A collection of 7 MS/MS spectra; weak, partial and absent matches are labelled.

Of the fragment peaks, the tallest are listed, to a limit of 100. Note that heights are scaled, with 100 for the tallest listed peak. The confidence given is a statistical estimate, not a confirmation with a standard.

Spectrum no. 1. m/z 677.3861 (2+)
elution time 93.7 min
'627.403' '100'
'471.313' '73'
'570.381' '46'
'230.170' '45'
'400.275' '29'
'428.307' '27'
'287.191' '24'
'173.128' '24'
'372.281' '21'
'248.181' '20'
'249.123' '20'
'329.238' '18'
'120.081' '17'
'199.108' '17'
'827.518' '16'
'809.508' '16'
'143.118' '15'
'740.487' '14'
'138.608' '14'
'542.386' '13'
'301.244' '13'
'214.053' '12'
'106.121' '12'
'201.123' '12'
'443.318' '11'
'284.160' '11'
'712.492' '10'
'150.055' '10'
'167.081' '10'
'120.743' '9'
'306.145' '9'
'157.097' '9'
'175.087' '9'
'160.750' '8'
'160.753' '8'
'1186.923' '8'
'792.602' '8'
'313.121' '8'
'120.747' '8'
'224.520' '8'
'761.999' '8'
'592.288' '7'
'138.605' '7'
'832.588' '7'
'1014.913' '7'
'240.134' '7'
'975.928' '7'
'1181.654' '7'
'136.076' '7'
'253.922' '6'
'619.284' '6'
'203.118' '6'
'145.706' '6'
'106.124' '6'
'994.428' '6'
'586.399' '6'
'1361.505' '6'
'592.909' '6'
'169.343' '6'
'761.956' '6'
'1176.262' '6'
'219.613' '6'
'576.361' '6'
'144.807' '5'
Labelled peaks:
120.081,immonium F
157.097,VG internal
173.128,IS-28 internal
201.123,IS internal
230.170,intact tag
249.123,y2-64
287.191,b1
313.121,y2
372.281,a2
400.275,b2
443.318,a3
471.313,b3
542.386,a4
570.381,b4
627.403,b5
712.492,a6
740.487,b6
809.508,b7-18
827.518,b7
Match: (+229.16)-GLAVGISLTM(+15.99)F
Confidence: 0.99
Calculated monoisotopic mass: 1352.7577 Da
Termini: one end was not made by the enzyme

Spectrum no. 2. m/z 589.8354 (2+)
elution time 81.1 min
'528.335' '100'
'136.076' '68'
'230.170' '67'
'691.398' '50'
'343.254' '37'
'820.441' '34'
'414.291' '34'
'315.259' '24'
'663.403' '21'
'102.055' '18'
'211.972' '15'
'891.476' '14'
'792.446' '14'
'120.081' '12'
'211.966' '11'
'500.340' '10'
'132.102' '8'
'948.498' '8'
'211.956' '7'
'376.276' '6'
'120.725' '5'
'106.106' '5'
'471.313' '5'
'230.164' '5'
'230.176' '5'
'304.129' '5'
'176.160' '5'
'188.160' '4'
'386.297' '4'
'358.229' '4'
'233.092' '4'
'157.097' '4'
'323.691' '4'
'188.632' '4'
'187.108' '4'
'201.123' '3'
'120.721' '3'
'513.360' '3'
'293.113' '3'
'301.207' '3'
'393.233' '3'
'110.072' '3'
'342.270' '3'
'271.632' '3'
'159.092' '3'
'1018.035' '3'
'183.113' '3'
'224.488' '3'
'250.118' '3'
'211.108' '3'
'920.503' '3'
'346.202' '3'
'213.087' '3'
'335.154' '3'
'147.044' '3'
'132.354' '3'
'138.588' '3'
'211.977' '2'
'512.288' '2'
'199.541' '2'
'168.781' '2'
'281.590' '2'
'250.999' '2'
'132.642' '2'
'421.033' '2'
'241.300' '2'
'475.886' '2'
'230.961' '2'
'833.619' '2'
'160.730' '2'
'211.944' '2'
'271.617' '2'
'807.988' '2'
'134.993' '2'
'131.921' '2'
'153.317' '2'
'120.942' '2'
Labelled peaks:
102.055,immonium E
132.102,y1
136.076,immonium Y
157.097,GV internal
230.170,intact tag
293.113,YE internal
315.259,a1
343.254,b1
386.297,a2
414.291,b2
500.340,a3
528.335,b3
663.403,a4
691.398,b4
792.446,a5
820.441,b5
891.476,b6
920.503,a7
948.498,b7
Match: (+229.16)-IANYEAGVL
Confidence: 0.99
Calculated monoisotopic mass: 1177.6546 Da
Termini: one end was not made by the enzyme

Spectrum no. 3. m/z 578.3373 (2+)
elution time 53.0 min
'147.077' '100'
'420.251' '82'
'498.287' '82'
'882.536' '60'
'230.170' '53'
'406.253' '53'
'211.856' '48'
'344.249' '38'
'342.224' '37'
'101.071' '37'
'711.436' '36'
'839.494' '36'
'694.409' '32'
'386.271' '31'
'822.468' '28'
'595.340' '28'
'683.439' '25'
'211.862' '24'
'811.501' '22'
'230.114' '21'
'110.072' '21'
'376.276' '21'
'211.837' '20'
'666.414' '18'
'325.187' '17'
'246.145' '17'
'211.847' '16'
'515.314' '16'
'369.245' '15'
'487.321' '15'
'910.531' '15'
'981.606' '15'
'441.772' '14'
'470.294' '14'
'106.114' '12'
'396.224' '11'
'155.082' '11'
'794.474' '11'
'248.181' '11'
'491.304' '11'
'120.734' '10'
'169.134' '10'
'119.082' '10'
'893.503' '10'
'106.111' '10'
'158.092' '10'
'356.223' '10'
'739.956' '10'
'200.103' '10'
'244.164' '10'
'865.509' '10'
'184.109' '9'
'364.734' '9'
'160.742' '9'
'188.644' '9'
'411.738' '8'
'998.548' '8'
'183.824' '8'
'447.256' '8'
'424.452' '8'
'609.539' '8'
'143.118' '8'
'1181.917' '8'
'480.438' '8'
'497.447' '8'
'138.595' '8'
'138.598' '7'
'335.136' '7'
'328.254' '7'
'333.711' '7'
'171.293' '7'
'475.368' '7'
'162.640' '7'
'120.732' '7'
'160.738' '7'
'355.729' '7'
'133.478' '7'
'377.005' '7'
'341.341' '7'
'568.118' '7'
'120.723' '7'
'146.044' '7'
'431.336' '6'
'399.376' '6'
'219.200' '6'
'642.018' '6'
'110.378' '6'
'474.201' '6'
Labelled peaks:
101.071,immonium Q
147.077,y1
230.170,intact tag
246.145,y2
325.187,PVQ internal
356.223,b4^2+
386.271,b1
396.224,PVQA internal
411.738,b5-17^2+
420.251,b5^2+
447.256,b6-17^2+
487.321,a2
498.287,b2-17
515.314,b2
595.340,b3-17
683.439,a4
694.409,b4-17
711.436,b4
811.501,a5
822.468,b5-17
839.494,b5
882.536,a6
893.503,b6-17
910.531,b6
Match: (+229.16)-REPVQAVQ
Confidence: 0.99
Calculated monoisotopic mass: 1154.6611 Da
Termini: one end was not made by the enzyme

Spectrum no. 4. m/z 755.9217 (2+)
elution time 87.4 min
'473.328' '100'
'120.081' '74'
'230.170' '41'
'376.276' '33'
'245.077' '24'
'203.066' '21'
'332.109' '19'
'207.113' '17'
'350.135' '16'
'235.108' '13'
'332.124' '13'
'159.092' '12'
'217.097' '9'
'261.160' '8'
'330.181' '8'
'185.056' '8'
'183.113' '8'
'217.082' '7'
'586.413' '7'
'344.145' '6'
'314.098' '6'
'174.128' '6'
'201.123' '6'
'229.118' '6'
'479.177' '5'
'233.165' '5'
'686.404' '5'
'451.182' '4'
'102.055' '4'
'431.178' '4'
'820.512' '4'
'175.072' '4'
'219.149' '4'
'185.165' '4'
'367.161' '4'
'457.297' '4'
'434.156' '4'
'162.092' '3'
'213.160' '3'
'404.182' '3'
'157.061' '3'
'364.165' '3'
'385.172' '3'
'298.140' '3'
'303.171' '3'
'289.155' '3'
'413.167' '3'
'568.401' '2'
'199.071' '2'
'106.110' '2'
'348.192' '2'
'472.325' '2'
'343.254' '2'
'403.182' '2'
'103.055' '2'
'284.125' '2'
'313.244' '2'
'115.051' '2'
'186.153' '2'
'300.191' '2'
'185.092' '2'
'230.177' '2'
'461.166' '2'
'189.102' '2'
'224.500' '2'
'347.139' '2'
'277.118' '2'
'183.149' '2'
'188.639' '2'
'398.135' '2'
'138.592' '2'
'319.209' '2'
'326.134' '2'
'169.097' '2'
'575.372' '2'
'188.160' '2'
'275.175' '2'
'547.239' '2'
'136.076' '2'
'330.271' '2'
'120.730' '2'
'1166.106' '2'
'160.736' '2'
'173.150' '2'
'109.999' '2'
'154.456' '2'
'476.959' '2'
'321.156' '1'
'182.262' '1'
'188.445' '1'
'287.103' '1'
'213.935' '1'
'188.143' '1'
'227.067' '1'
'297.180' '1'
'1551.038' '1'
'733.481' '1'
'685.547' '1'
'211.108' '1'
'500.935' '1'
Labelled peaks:
102.055,immonium E
120.081,immonium F
175.072,SD-28 internal
183.113,LS-18 internal
185.056,SD-18 internal
185.165,VL-28 internal
201.123,LS internal
203.066,SD internal
207.113,a2
211.108,EV-18 internal
213.160,VL internal
217.082,DE-28 internal
217.097,b2-18
227.067,DE-18 internal
229.118,EV internal
230.170,intact tag
233.165,FL-28 internal
235.108,b2
245.077,DE internal
261.160,FL internal
300.191,VLS internal
314.098,SDE-18 internal
326.134,DEV-18 internal
330.181,LSF-18 internal
332.109,SDE internal
332.124,b3-18
344.145,DEV internal
348.192,LSF internal
350.135,b3
376.276,y1
431.178,SDEV internal
451.182,a4
461.166,b4-18
473.328,y2
479.177,b4
568.401,y3-18
586.413,y3
733.481,y4
820.512,y5
Match: FSDEVLSFLPK(+229.16)
Confidence: 0.99
Calculated monoisotopic mass: 1509.8282 Da

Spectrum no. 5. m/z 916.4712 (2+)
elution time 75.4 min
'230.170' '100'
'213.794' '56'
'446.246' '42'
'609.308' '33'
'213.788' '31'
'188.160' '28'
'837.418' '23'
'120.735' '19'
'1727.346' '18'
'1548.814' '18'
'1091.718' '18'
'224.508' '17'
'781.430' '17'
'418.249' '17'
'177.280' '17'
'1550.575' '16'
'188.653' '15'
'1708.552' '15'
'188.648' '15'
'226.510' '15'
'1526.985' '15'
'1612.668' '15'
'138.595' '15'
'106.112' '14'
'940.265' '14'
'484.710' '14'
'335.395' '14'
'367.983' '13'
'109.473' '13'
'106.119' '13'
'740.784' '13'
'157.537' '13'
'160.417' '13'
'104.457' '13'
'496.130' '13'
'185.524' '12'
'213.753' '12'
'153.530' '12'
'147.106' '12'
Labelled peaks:
230.170,intact tag
418.249,a2
446.246,b2
609.308,b3
781.430,y4
837.418,b5
Match: (+229.16)-SEYVEVDEFEK(+229.16)
Confidence: 0.65
Runners-up: none of these - 0.35

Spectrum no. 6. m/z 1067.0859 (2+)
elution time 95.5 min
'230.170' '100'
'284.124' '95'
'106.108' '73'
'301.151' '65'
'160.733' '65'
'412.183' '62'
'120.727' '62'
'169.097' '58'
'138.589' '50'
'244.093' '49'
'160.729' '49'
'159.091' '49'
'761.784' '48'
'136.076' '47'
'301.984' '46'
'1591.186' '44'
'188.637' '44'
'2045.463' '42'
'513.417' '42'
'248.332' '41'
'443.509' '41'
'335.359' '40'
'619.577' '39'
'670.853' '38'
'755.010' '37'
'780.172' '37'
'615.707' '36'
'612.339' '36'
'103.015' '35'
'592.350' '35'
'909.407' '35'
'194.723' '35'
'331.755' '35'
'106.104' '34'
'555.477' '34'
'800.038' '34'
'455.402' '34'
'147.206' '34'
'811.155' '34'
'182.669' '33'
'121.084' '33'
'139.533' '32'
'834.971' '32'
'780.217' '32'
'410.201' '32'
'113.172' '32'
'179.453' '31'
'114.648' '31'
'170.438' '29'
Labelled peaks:
169.097,b2
230.170,intact tag
284.124,b3
412.183,b4
592.350,y3
Match: PADQLAELTLGAIFTSEK(+229.16)
Confidence: 0.40
Runners-up: none of these - 0.60

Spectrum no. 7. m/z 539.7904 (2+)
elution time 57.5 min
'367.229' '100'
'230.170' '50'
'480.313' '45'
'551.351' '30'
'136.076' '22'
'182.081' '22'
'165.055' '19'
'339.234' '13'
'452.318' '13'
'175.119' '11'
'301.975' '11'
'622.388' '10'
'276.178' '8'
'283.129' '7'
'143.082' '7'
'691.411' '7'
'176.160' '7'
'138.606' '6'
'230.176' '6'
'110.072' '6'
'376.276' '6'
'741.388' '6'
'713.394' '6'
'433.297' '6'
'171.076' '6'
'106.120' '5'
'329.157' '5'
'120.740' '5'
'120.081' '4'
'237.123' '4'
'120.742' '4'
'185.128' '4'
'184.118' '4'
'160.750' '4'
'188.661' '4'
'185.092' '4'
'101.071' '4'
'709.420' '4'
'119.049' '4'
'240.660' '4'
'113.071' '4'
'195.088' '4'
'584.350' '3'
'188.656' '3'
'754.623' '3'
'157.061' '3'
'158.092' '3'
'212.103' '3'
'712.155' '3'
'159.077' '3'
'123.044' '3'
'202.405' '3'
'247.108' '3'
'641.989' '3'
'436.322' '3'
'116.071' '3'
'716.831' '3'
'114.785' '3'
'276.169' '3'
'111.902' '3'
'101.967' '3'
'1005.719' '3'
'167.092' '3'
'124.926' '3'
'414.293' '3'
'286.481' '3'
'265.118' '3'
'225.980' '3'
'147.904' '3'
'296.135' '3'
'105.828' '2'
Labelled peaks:
110.072,immonium H
136.076,immonium Y
143.082,AA internal
159.077,AS internal
182.081,y1
185.128,IA internal
230.170,intact tag
265.118,y2-18
283.129,y2
339.234,a1
367.229,b1
452.318,a2
480.313,b2
551.351,b3
622.388,b4
691.411,b5-18
709.420,b5
Match: (+229.16)-HIAASSTY
Confidence: 0.99
Calculated monoisotopic mass: 1077.5658 Da
Termini: one end was not made by the enzyme

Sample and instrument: Sample: Drosophila melanogaster. EdU pulse (about 10 min) or thymidine chase (30 min), formaldehyde fixation, click biotinylation, streptavidin capture; trypsin digestion, TMT10plex labelling, MudPIT LC-MS/MS on Exploris 480 (embryos) or Q Exactive HF (S2 cells), Proteome Discoverer search results. The sample: material: whole embryos; time: 3-5 h after egg laying (post-MZT); extract: iPOND streptavidin pull-down of EdU-labelled nascent chromatin; multiplexed conditions: EdU pulse and thymidine chase replicates. Digestion protease: trypsin. Fragmentation technique: HCD.